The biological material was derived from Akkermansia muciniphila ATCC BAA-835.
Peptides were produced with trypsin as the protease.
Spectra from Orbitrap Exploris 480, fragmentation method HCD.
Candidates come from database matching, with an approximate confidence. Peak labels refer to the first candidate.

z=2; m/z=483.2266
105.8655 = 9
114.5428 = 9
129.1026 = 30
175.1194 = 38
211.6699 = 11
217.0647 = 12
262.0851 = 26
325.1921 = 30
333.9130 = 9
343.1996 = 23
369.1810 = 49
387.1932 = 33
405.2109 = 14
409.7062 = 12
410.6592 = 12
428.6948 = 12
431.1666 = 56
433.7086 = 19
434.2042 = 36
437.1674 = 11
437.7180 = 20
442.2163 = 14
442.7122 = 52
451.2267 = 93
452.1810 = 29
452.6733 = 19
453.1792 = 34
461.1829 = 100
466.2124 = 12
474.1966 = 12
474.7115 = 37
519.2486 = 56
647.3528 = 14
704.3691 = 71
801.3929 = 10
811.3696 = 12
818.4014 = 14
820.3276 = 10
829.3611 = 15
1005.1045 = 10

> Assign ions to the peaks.
451.2267 -> p-CH4SO²⁺, 704.3691 -> y6, 519.2486 -> y4, 175.1194 -> y1, 474.7115 -> p-NH3²⁺, 387.1932 -> y3-H2O, 262.0851 -> b2, 647.3528 -> y5, 405.2109 -> y3, 818.4014 -> y7, 409.7062 -> y7²⁺, 801.3929 -> y7-NH3

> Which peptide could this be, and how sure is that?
{"M(ox)NGKNTER": "99%"}

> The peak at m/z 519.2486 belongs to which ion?
For m/z 519.2486, the assignment is y4: the last 4 residues (NTER), charge 1+.

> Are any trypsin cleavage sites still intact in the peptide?
1, namely after K4.